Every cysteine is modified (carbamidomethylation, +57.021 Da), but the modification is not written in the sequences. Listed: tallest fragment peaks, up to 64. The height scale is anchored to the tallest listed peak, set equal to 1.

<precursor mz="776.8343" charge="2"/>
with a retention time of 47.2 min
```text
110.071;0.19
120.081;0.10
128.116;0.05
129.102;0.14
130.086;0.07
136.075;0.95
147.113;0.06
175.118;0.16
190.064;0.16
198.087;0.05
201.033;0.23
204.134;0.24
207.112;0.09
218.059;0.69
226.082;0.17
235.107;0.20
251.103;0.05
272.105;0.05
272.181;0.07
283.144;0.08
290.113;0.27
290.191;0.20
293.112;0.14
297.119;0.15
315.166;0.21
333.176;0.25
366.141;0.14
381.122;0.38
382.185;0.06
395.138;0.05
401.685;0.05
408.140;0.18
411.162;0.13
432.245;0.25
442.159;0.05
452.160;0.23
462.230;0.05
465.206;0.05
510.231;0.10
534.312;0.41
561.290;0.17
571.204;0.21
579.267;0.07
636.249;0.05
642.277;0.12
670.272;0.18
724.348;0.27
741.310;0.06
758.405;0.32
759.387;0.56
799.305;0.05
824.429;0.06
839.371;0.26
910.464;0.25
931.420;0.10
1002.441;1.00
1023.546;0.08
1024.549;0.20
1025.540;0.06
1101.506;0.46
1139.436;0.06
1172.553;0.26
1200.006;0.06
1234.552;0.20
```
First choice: GCYAVYDYEVEGK, almost certain, 99%
Modifications: only the fixed ones | Chemical formula: C69H97N15O24S | Precursor mass error: -0.7 ppm | Intensity explained: 57% | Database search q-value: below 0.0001 | Protein: Cofilin, actophorin, putative (G4LX89) | Location: 65-77
Peak labels: 147.113 -> y1 | 204.134 -> y2 | 333.176 -> y3 | 432.245 -> y4 | 561.290 -> y5 | 724.348 -> y6 | 839.371 -> y7 | 1002.441 -> y8 | 1101.506 -> y9 | 1172.553 -> y10 | 218.059 -> b2 | 381.122 -> b3 | 452.160 -> b4 | 129.102 -> y1-H2O | 130.086 -> y1-NH3 | 315.166 -> y3-H2O | 190.064 -> a2 | 207.112 -> internal YA-CO | 235.107 -> internal YA | 293.112 -> internal YE | 395.138 -> internal CYA | 408.140 -> internal DYE | 442.159 -> internal YDY | 571.204 -> internal YDYE | 136.075 -> Imm-Y

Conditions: The sample analysed here came from Schistosoma mansoni. Sample conditions: material: esophageal fragment of adult worm; time: adult, 45 days after mouse infection. Digestion was done with trypsin. Run on Q Exactive HF.